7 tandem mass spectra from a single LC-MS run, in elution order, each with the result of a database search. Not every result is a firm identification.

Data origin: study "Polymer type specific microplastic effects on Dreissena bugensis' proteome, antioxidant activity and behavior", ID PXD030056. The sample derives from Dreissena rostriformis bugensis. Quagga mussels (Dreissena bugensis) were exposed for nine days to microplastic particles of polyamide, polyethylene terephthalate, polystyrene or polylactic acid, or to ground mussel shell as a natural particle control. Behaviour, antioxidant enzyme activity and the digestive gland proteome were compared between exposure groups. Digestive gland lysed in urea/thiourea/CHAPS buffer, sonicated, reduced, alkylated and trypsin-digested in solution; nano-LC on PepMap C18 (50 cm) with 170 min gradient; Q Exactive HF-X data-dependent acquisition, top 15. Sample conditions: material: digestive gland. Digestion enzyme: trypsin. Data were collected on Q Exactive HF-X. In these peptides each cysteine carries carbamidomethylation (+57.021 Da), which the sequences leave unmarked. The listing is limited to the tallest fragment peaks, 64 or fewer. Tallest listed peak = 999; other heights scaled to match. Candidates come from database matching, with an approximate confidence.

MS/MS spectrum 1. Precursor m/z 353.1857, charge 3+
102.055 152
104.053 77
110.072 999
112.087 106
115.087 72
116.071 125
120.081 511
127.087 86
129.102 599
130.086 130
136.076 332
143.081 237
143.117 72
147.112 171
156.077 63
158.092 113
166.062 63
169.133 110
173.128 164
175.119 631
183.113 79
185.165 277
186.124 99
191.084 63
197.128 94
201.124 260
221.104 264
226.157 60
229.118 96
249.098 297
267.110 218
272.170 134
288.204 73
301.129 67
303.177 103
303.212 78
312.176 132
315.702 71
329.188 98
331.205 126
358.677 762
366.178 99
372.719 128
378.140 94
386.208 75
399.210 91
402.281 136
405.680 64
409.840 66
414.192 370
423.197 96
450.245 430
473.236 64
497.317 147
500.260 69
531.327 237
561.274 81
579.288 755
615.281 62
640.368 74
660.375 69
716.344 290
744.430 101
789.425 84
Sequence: LVEHEFQR 98%
Assigned peaks: 110.07 [imm H], 358.68 [y5++], 579.29 [y4], 175.12 [y1], 120.08 [imm F], 450.25 [y3], 414.19 [y6-H2O++], 249.10 [int(EH-H2O)], 716.34 [y5], 185.17 [a2], 201.12 [int(VE-CO)], 267.11 [int(EH)], 102.06 [imm E], 158.09 [y1-NH3], 112.09 [imm R-NH3], 303.18 [y2], 366.18 [int(VEH)], 423.20 [y6++], 229.12 [int(VE)], 561.27 [y4-H2O]

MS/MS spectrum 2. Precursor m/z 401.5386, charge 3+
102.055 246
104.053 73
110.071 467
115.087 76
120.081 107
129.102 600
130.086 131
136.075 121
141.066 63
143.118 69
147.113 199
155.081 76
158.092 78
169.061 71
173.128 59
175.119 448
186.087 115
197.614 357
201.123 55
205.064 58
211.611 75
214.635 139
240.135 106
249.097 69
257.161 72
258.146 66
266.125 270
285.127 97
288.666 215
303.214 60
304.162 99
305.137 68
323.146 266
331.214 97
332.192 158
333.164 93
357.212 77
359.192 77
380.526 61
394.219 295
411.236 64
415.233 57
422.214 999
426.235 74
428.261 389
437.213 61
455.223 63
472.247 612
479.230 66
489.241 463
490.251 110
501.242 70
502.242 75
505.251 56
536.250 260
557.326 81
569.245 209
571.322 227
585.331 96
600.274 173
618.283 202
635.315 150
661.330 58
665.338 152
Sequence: TDGRAGGRAGER 50%
Assigned peaks: 175.12 [y1], 102.06 [imm E], 304.16 [y2], 158.09 [y1-NH3], 501.24 [b5]

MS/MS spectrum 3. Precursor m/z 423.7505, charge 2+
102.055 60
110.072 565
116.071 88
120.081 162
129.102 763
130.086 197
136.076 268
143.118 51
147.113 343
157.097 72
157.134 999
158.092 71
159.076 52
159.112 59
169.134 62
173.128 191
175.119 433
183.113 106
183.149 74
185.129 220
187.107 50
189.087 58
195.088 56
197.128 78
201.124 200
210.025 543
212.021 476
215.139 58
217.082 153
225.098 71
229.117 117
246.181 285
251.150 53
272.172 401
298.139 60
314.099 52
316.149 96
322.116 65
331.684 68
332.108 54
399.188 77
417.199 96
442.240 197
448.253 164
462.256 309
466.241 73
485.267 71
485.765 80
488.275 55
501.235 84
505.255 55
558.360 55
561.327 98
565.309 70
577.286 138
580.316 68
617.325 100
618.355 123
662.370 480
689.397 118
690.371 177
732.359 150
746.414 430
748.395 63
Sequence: AITVSEVK 85%
Assigned peaks: 157.13 [a2], 129.10 [y1-H2O], 662.37 [y6], 147.11 [y1], 462.26 [y4], 246.18 [y2], 185.13 [b2], 130.09 [y1-NH3], 561.33 [y5], 316.15 [int(VSE)], 417.20 [int(TVSE)], 102.06 [imm E], 298.14 [int(VSE-H2O)]
Looks chimeric with: ALDSHGAGLSSVR (3+), giving 175.12 [y1], 448.25 [y4], 618.36 [y6], 689.40 [y7], 746.41 [y8]

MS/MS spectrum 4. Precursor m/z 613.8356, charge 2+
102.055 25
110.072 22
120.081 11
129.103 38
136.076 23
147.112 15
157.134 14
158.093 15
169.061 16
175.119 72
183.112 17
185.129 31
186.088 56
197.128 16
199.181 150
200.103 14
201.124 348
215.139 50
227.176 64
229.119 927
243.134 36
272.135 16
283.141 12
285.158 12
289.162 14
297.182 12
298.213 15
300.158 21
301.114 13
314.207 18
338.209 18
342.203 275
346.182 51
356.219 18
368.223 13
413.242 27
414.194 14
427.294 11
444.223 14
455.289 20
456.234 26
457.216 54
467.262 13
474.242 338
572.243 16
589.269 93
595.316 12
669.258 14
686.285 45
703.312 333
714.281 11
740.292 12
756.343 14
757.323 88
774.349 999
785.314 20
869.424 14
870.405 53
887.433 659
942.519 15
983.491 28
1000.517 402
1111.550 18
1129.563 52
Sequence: no reliable match
A peptide near this m/z would explain some peaks: VEIIANDQGNR (2+), giving 175.12 [y1], 229.12 [b2], 289.16 [y2], 342.20 [b3], 346.18 [y3], 455.29 [b4], 474.24 [y4], 589.27 [y5], 703.31 [y6], 774.35 [y7], 887.43 [y8], 1000.52 [y9], 1129.56 [y10]

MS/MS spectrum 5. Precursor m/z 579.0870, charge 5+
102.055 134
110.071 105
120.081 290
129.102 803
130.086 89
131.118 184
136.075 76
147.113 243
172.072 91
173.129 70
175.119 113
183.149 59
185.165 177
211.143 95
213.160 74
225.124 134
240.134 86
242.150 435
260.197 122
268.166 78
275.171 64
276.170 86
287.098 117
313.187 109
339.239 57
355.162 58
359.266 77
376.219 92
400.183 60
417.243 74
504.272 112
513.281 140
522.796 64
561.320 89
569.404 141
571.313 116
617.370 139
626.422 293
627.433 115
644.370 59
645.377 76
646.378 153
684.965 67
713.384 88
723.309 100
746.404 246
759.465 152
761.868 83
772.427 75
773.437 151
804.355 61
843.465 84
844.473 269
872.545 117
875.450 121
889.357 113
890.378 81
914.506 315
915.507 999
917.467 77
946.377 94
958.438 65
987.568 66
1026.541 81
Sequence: KFPICDGSHNKHNEDTGDNVGPLVLK 90%
Assigned peaks: 129.10 [y1-H2O], 626.42 [y6], 120.08 [imm F], 147.11 [y1], 569.40 [y5], 102.06 [imm E], 260.20 [y2], 110.07 [imm H], 130.09 [y1-NH3], 276.17 [b2], 359.27 [y3], 684.97 [b18+++]
Looks chimeric with: LQAAQNLIER (2+), giving 175.12 [y1], 242.15 [b2], 313.19 [b3], 417.24 [y3], 644.37 [y5], 772.43 [y6], 843.47 [y7], 914.51 [y8]

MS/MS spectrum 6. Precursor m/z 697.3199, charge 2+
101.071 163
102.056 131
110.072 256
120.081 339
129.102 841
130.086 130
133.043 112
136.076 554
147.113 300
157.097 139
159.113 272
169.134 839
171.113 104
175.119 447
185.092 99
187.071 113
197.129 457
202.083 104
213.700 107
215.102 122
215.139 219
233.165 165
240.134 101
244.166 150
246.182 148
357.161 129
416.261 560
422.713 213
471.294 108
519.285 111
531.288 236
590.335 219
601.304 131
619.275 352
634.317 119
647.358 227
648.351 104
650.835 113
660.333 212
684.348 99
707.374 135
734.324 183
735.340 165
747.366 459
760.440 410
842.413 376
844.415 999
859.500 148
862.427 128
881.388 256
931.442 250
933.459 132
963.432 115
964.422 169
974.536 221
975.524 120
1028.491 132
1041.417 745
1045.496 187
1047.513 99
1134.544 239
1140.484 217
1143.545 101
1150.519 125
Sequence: YSDSVSAAAGFYR 50%
Assigned peaks: 136.08 [imm Y], 175.12 [y1], 842.41 [y8], 120.08 [imm F], 1143.55 [y11], 684.35 [y6]

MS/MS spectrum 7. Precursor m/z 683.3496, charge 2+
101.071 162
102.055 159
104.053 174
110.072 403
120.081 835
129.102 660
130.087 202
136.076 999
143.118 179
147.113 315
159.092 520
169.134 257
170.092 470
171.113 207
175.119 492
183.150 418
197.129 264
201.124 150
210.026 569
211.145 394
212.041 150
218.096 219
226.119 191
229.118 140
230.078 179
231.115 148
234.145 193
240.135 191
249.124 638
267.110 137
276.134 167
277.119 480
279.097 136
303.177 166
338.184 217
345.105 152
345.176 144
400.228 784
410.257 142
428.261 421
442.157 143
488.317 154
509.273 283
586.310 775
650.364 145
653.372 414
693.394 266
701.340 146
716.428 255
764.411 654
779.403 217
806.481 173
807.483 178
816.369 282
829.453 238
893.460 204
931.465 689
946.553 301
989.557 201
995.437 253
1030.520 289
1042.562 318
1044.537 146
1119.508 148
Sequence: not identified
A peptide near this m/z would explain some peaks: NDDPVLGDANGYDDWPAGR (3+), giving 175.12 [y1], 230.08 [b2], 303.18 [y3], 345.11 [b3], 400.23 [y4], 442.16 [b4], 586.31 [y5], 701.34 [y6], 816.37 [y7]